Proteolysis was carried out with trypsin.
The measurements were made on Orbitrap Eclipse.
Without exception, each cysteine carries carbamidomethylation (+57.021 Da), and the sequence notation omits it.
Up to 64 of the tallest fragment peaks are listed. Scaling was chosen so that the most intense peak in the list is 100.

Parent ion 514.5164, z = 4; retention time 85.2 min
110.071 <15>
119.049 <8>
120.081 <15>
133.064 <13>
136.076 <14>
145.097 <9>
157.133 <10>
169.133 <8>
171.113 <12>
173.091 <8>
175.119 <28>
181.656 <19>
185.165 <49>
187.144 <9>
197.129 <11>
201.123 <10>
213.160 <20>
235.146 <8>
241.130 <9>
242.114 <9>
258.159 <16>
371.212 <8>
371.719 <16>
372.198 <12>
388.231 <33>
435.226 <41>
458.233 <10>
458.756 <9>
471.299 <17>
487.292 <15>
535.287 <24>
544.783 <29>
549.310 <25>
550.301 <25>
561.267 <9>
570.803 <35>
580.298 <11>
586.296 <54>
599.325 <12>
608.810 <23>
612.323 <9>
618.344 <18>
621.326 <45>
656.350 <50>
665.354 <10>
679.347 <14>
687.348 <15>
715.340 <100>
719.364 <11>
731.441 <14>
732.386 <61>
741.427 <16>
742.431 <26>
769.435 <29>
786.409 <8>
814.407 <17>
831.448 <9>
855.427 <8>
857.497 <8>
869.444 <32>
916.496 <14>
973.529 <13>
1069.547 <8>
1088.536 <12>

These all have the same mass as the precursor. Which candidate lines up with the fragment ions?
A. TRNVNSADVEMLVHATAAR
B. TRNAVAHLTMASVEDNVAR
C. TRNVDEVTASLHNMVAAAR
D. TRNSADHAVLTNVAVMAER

The peptide is TRNVDEVTASLHNMVAAAR (C). Matched b and y ions stand at 5 for A, 3 for B, 19 for C and 3 for D.

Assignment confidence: 99%
Fragment annotation: 175.119 y1; 388.231 y4; 487.292 y5; 618.344 y6; 732.386 y7; 869.444 y8; 435.226 y8++; 1069.547 y10; 535.287 y10++; 570.803 y11++; 621.326 y12++; 258.159 b2; 372.198 b3; 586.296 b5; 715.340 b6; 814.407 b7; 458.233 b8++; 719.364 b13++; 580.298 b16+++; 612.323 y12-H2O++; 241.130 b2-NH3; 687.348 a6; 786.409 a7; 145.097 int TA-CO; 171.113 int VA; 173.091 int TA; 201.123 int VT; 110.071 imm(H)